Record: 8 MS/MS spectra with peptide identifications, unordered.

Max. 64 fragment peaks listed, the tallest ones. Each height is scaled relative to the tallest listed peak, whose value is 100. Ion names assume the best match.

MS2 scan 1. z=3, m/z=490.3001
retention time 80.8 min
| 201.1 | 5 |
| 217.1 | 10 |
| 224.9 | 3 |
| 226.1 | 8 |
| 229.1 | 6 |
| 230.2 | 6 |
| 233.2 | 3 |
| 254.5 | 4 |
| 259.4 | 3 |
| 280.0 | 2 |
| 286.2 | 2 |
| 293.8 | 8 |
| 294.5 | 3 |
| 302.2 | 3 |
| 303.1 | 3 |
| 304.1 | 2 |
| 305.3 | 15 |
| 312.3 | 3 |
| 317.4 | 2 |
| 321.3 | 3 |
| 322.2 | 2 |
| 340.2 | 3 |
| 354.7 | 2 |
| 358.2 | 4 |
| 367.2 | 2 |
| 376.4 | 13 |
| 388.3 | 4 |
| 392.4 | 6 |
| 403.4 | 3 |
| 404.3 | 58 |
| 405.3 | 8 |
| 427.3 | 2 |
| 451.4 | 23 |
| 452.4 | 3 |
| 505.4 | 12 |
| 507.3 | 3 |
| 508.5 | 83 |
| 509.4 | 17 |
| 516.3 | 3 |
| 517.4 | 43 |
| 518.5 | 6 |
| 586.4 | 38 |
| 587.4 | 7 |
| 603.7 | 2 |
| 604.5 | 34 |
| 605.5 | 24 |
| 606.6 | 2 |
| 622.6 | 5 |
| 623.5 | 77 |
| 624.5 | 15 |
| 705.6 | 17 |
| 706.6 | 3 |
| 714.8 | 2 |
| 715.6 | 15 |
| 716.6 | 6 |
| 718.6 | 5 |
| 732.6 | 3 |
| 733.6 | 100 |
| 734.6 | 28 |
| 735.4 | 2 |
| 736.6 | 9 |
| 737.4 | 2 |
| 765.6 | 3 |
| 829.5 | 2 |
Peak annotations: a1+ (376.4), b1+ (404.3), b1+ 13C (405.3), y1+ (451.4), y1+ 13C (452.4), y2+ (508.5), y2+ 13C (509.4), b2+ (517.4), b2+ 13C (518.5), b3-H2O+ (586.4), b3-H2O+ 13C (587.4), b3+ (604.5), y3+ (623.5), y3+ 13C (624.5), b4-H2O+ (715.6), b4-H2O+ 13C (716.6), b4+ (733.6), b4+ 13C (734.6), y4+ (736.6)
Assignment: (tmtpro)-VISELN(deam)GK(tmtpro)
Probability correct: 0.99
Other candidates: nothing close
Observed mass: 1467.878 Da

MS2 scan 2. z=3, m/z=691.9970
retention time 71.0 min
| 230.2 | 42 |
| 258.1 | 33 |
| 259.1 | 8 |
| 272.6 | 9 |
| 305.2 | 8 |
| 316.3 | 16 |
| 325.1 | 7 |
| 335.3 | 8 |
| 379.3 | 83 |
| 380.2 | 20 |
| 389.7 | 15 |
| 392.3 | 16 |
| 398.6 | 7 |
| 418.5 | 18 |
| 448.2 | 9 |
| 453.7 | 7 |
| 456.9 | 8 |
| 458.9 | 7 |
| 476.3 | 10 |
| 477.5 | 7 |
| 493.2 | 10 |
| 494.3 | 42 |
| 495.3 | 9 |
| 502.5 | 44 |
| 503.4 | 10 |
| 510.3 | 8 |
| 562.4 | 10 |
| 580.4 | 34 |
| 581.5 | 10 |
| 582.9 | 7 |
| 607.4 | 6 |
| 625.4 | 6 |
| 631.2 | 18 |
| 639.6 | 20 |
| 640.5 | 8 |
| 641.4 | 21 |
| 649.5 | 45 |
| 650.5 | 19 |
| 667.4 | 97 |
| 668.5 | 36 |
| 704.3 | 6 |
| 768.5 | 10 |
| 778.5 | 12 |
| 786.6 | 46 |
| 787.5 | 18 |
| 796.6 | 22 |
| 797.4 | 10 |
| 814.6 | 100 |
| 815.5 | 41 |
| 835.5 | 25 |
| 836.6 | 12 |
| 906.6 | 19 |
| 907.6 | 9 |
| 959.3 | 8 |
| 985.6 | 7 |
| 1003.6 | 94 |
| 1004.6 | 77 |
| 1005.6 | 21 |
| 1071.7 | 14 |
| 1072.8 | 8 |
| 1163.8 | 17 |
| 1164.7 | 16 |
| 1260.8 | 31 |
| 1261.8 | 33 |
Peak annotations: y2-NH3+ (305.2), y9+++ (335.3), y3+ (379.3), y3+ 13C (380.2), b1+ (392.3), y7++ (418.5), y8++ (453.7), y4-H2O+ (476.3), y4+ (494.3), y4+ 13C (495.3), y9++ (502.5), b3+ (580.4), b3+ 13C (581.5), y11++ (631.2), y5+ (641.4), b4+ (667.4), b4+ 13C (668.5), y12++ (704.3), y6+ (778.5), a5+ (786.6), b5-H2O+ (796.6), b5-H2O+ 13C (797.4), b5+ (814.6), b5+ 13C (815.5), y7+ (835.5), y7+ 13C (836.6), y8+ (906.6), y8+ 13C (907.6), y9+ (1003.6), b7+ (1071.7), b7+ 13C (1072.8), y10+ (1163.8), y10+ 13C (1164.7), y11+ (1260.8)
Assignment: (tmtpro)-STSSFPC(cam)PAGHFN(deam)GFR
Probability correct: 0.95
Other candidates: nothing close
Observed mass: 2072.969 Da

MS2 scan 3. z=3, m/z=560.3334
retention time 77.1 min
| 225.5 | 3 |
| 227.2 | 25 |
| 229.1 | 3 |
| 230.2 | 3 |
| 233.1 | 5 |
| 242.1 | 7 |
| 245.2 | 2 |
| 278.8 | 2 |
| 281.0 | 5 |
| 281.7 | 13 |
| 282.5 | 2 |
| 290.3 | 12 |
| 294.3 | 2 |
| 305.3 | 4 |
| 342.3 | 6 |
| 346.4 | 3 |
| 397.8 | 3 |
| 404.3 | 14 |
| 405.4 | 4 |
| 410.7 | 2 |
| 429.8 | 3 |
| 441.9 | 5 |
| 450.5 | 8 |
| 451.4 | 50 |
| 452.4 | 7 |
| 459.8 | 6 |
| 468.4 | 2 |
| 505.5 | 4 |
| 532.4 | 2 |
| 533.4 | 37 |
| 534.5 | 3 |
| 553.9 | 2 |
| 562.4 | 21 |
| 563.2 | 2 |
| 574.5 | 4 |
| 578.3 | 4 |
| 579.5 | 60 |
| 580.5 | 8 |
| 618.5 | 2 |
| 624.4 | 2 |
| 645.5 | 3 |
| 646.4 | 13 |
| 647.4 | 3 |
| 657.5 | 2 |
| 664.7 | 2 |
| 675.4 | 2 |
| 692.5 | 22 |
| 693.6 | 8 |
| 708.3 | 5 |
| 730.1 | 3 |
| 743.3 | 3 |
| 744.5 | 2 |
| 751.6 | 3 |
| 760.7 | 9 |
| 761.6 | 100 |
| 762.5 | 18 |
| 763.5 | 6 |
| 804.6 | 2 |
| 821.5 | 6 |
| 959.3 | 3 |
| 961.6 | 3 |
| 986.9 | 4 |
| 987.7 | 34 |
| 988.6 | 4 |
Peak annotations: y2++ (290.3), b1+ (404.3), b1+ 13C (405.4), b5++ (429.8), y1+ (451.4), y1+ 13C (452.4), a2+ (505.5), b2+ (533.4), b2+ 13C (534.5), y2-NH3+ (562.4), y2-NH3+ 13C (563.2), y2+ (579.5), y2+ 13C (580.5), a3+ (618.5), b3+ (646.4), b3+ 13C (647.4), y3+ (692.5), y3+ 13C (693.6), b4+ (761.6), b4+ 13C (762.5), y4+ (821.5), b6+ (987.7), b6+ 13C (988.6)
Assignment: (tmtpro)-VEIDPEIQK(tmtpro)
Probability correct: 0.95
Other candidates: nothing close
Observed mass: 1677.978 Da

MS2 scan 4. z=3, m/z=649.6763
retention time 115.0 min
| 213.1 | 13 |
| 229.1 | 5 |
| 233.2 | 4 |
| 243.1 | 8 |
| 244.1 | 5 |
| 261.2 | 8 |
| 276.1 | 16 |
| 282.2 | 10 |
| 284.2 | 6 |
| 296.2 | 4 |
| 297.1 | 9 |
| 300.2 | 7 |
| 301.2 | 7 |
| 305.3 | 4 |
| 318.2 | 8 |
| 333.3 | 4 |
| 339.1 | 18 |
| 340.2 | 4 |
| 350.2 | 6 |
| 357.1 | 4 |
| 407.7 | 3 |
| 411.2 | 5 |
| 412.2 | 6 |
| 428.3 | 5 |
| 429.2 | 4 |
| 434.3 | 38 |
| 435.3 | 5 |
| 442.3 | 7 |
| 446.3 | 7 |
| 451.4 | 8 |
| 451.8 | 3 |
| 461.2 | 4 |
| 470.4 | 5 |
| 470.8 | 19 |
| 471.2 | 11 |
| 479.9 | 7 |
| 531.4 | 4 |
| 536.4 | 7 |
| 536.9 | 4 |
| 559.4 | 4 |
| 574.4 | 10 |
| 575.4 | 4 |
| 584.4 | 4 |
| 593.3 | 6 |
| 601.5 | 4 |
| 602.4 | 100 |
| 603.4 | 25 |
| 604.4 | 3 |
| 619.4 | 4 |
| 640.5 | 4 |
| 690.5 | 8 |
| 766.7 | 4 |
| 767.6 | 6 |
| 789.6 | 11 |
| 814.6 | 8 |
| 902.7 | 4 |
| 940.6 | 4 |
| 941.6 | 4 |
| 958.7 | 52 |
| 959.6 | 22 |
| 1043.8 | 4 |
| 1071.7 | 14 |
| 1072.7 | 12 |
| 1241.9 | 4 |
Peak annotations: y2-H2O+ (243.1), y2+ (261.2), y3-H2O+ (300.2), y3-NH3+ (301.2), y3+ (318.2), y4-H2O+ (428.3), b1+ (434.3), b1+ 13C (435.3), y4+ (446.3), b2+ (531.4), b8++ (536.4), a3+ (574.4), y5+ (593.3), b3+ (602.4), b3+ 13C (603.4), b5+ (814.6), b7-H2O+ (940.6), b7+ (958.7), b7+ 13C (959.6), b8+ (1071.7), b8+ 13C (1072.7)
Assignment: (tmtpro)-EPAPDSGLLGLFQGQN
Probability correct: 0.99
Other candidates: nothing close
Observed mass: 1946.007 Da

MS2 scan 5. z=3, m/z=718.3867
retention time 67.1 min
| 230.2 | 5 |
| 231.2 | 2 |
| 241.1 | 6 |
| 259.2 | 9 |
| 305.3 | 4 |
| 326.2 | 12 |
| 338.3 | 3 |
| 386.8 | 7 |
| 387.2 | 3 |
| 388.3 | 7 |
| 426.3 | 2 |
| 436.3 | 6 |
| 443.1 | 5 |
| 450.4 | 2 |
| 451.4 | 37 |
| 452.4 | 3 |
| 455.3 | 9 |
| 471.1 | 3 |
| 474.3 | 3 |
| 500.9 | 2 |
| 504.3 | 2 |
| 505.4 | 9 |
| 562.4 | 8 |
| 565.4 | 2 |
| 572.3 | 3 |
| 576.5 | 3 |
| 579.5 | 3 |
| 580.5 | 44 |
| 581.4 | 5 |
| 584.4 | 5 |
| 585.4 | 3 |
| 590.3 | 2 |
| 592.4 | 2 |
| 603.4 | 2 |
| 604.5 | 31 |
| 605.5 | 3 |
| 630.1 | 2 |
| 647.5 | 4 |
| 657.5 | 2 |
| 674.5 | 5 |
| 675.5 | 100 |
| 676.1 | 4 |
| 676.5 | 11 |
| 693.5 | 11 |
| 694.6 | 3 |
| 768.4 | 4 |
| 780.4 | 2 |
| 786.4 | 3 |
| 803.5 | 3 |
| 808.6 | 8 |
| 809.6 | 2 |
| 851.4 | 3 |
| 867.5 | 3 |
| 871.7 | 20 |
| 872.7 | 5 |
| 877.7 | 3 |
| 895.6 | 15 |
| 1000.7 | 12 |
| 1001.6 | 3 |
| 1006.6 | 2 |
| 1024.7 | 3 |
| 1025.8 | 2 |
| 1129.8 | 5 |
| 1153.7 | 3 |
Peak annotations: y1+ (451.4), y1+ 13C (452.4), b7++ (500.9), b2+ (505.4), b8++ (565.4), a3+ (576.5), y2+ (580.5), y2+ 13C (581.4), b3+ (604.5), b3+ 13C (605.5), b4-H2O+ (657.5), b4+ (675.5), y3+ (693.5), y3+ 13C (694.6), y4+ (808.6), y4+ 13C (809.6), b6+ (871.7), b6+ 13C (872.7), y5-H2O+ (877.7), y5+ (895.6), b7+ (1000.7), b7+ 13C (1001.6), y6-H2O+ (1006.6), y6+ (1024.7), y6+ 13C (1025.8), b8+ (1129.8), y7+ (1153.7)
Assignment: (tmtpro)-EAVAPVQ(deam)EESDLEK(tmtpro)
Probability correct: 0.98
Other candidates: nothing close
Observed mass: 2152.138 Da

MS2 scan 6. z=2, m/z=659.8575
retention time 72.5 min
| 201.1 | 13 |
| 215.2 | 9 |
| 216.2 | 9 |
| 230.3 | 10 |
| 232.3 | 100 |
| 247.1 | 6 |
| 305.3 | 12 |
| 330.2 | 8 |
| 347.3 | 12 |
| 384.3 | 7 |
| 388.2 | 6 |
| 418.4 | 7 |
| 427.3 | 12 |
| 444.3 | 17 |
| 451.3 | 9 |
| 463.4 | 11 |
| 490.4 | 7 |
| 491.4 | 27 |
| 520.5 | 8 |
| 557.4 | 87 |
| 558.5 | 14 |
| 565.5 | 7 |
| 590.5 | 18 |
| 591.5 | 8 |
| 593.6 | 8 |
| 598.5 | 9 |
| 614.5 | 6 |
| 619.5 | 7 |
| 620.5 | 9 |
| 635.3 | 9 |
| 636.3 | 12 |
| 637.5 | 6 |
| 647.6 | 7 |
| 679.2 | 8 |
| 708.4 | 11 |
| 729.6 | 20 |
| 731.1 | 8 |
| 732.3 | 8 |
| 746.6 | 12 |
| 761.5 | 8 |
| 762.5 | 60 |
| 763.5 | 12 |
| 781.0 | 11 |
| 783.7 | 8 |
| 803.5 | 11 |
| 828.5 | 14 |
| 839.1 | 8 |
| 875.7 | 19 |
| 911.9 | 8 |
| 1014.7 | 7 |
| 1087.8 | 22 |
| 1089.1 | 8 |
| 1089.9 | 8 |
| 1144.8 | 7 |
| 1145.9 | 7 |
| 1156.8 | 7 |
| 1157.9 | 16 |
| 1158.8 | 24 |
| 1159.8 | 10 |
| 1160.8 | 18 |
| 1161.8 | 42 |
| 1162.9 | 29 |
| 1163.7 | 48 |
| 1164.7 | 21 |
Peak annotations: y2-NH3+ (215.2), y2+ (232.3), y3-NH3+ (330.2), y3+ (347.3), y4-NH3+ (427.3), y4+ (444.3), a1+ (463.4), b1+ (491.4), y5+ (557.4), y5+ 13C (558.5), b2+ (590.5), b2+ 13C (591.5), a3+ (619.5), b3+ (647.6), y7+ (729.6), b4+ (762.5), b4+ 13C (763.5), y8+ (828.5), b5+ (875.7), b7+ (1087.8), b8+ (1144.8)
Assignment: (tmtpro)-WVGDLPN(deam)GR
Probability correct: 0.99
Other candidates: nothing close
Observed mass: 1317.700 Da

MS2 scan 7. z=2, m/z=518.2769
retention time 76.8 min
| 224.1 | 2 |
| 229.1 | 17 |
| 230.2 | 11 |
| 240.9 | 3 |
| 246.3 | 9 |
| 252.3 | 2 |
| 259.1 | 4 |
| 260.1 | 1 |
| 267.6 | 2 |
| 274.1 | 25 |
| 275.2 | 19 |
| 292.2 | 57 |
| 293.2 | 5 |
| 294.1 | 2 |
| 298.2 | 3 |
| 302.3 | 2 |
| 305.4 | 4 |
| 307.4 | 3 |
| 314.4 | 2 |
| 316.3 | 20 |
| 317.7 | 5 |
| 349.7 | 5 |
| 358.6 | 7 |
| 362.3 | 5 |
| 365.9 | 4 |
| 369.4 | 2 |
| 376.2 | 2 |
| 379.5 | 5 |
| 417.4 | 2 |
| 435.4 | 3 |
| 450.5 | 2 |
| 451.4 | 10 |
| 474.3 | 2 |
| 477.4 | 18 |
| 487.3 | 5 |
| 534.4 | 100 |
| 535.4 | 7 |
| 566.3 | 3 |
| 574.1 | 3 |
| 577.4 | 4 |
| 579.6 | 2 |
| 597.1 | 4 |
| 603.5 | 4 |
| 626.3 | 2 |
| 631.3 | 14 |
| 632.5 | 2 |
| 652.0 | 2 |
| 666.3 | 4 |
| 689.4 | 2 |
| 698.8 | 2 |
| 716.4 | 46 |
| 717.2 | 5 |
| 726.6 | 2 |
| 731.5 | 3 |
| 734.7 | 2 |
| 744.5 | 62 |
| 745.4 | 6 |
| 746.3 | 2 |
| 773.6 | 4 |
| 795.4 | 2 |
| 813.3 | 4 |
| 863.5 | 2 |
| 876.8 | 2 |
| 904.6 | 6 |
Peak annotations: y2-H2O+ (274.1), y2+ (292.2), b1+ (362.3), b2+ (477.4), b3+ (534.4), b3+ 13C (535.4), a4+ (603.5), b4+ (631.3), b4+ 13C (632.5), b5-H2O+ (726.6), b5+ (744.5), b5+ 13C (745.4), b6+ (904.6)
Assignment: (tmtpro)-GDGPIC(cam)L
Probability correct: 0.99
Other candidates: nothing close
Observed mass: 1034.539 Da

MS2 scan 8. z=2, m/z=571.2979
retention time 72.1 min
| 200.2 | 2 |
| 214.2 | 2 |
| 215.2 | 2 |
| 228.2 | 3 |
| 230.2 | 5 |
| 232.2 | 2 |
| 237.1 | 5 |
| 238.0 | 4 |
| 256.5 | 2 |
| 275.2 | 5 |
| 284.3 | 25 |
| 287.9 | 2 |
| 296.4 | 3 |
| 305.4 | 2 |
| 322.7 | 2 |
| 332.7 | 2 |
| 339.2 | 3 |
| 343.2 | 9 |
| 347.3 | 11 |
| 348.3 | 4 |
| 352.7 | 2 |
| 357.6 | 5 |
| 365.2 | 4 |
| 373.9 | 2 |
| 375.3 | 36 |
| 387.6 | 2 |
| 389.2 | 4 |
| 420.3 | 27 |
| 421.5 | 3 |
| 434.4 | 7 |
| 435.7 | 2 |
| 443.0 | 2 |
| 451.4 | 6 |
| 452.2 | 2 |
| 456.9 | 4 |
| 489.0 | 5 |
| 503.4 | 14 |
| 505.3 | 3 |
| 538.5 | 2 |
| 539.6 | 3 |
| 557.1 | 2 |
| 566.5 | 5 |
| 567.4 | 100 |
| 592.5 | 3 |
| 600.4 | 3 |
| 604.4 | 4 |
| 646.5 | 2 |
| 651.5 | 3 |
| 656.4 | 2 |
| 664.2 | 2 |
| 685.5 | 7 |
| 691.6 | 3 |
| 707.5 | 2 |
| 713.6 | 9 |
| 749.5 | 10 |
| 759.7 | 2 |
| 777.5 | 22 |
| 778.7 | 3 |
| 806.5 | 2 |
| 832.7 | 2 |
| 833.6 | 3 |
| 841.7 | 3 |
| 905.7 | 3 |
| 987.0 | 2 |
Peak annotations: y2+ (237.1), y3-H2O+ (347.3), y3+ (365.2), b1+ (420.3), b1+ 13C (421.5), b2+ (567.4), a4+ (749.5), b4+ (777.5), b4+ 13C (778.7), b5+ (905.7)
Assignment: (tmtpro)-DM(ox)PIQAF
Probability correct: 0.98
Other candidates: nothing close
Observed mass: 1140.581 Da

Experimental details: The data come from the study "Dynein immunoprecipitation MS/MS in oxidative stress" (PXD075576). Organism of origin: Homo sapiens. Proteins were digested with trypsin. MS/MS on Orbitrap Eclipse, fragmentation by HCD. The fragment scans are low resolution (about ±0.5 m/z).